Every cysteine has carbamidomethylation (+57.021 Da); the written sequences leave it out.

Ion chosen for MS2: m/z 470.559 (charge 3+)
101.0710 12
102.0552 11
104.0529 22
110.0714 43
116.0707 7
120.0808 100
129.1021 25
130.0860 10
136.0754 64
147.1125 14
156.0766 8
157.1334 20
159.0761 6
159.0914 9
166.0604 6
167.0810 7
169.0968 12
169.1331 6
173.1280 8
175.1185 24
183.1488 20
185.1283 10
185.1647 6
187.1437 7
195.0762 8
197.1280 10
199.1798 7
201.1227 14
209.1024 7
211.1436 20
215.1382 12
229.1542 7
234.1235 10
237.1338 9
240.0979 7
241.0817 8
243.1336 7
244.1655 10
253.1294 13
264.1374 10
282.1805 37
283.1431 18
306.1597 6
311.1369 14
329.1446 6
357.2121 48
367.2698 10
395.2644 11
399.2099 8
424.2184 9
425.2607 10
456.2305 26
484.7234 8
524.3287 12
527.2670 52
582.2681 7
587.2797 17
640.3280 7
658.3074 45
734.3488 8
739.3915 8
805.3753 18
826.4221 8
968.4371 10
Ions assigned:
175.1185	y1 +R
399.2099	y3 +HS
456.2305	y4 +G
527.2670	y5 +A
264.1374	y5^2
658.3074	y6 +M
805.3753	y7 +F
968.4371	y8 +Y
484.7234	y8^2
329.1446	b3 +QEA
240.0979	b2-H2O
241.0817	b2-NH3
311.1369	b3-H2O
424.2184	b4-H2O
587.2797	b5-H2O
734.3488	b6-H2O
101.0710	a1
157.1334	AI-CO internal
185.1283	AI internal
102.0552	imm E
104.0529	imm M
110.0714	imm H
120.0808	imm F
136.0754	imm Y
Likeliest peptide: QEAIYFMAGHSR 0.99
PTMs: none; Molecular formula: C62H92N18O18S; Monoisotopic mass: 1408.6558 Da; Matched intensity: 54%; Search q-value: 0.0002; Neutral mass: 1408.655 Da

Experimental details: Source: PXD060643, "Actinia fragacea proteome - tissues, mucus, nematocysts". The biological material was derived from Actinia fragacea. Conditions of this sample: extract: SDT buffer protein extract, trypsin digest. Protease: trypsin. The peptides were measured on Q Exactive HF.